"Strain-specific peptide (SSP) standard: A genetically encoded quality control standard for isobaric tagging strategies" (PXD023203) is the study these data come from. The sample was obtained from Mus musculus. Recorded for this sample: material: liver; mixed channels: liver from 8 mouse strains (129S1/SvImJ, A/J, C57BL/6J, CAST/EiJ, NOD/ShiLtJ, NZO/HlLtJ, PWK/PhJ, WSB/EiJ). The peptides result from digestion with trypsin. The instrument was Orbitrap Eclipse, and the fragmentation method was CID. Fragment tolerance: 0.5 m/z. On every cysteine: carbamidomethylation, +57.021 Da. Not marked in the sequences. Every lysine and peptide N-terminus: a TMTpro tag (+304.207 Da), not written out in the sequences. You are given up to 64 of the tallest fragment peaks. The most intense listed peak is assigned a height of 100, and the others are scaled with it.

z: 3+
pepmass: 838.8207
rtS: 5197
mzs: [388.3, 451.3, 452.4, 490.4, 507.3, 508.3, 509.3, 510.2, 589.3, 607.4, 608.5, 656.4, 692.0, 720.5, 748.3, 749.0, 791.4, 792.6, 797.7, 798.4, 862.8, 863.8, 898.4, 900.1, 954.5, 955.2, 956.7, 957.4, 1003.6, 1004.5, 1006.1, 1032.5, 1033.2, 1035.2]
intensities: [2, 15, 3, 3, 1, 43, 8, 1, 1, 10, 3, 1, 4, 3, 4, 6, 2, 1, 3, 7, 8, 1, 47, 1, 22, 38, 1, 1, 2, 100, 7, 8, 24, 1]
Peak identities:
451.3: y1 +K
508.3: y2 +G
607.4: y3 +V
720.5: y4 +L
692.0: b11++
748.3: b12++ +I
798.4: b13++ +V
862.8: b14++ +E
898.4: b15++ +A
954.5: b16++ +L
1004.5: b17++ +V
1032.5: b18++ +G
490.4: y2-H2O
452.4: y1 isotope
509.3: y2 isotope
608.5: y3 isotope
First choice: GPGTSFEFALAIVEALVGK
Posterior probability: 0.90
Formula: C105[13C]14H190N22[15N]4O32
Theoretical neutral mass: 2513.4391 Da
Precursor error: +0.5 ppm
Bonds covered: 8 of 18
Precursor neutral mass: 2513.440 Da